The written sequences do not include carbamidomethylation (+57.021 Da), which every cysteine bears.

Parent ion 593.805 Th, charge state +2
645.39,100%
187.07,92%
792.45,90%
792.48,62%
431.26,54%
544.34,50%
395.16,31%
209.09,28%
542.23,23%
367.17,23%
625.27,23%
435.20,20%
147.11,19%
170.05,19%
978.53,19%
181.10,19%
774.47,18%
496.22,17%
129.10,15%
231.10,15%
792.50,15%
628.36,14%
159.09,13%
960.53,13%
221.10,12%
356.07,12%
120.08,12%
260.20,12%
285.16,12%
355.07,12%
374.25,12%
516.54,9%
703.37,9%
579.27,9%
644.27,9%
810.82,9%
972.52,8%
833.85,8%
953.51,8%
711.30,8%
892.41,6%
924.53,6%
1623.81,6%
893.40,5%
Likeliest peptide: (pyro)-QPGEFTLGNIK
P(correct): 99%
Next best: -
Molecular formula: C54H83N13O17 | Monoisotopic mass: 1185.6030 Da | Intensity explained: 50% | Cleavages seen: 7 of 10 | Protein: Lipocalin 2 (LCN2, A0A2I3S0N6) | Residues: 150-160 | Taxon: Pan troglodytes
Assigned peaks:
- 120.08: imm(F)
- 147.11: y1
- 181.10: a2
- 187.07: internal-GE
- 209.09: b2
- 260.20: y2
- 395.16: b4
- 431.26: y4
- 542.23: b5
- 544.34: y5
- 628.36: y6-17
- 645.39: y6
- 960.53: y9-18
- 978.53: y9

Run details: Species listed for the study: Pan troglodytes and Pongo pygmaeus. Recorded for this sample: material: seminal plasma. Protein cleavage by trypsin. Instrument = Orbitrap Fusion.